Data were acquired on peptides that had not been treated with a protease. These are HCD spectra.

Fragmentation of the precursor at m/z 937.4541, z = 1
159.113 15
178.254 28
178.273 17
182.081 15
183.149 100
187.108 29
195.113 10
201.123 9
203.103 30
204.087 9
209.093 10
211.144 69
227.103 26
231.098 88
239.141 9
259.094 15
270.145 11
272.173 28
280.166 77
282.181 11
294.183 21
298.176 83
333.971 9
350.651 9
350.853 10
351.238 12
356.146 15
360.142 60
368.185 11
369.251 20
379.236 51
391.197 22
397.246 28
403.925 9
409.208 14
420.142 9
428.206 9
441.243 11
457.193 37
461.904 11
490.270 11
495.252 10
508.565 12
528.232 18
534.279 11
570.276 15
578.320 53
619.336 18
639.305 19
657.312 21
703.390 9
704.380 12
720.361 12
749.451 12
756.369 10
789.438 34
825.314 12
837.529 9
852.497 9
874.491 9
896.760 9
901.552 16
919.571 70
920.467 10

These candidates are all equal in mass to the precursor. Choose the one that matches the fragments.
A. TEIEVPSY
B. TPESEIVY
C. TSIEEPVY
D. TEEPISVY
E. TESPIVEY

Candidate D: TEEPISVY.

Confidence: very high, 99%
Fragment annotation: {"y1+": 182.08, "a2+": 203.10, "b2+": 231.10, "int(PIS-H2O)": 280.17, "int(PIS)": 298.18, "int(EEP)": 356.15, "b3+": 360.14, "y3+": 368.19, "int(PISV)": 397.25, "b4+": 457.19, "b5+": 570.28, "y5+": 578.32, "b6-H2O+": 639.31, "b6+": 657.31, "b7+": 756.37}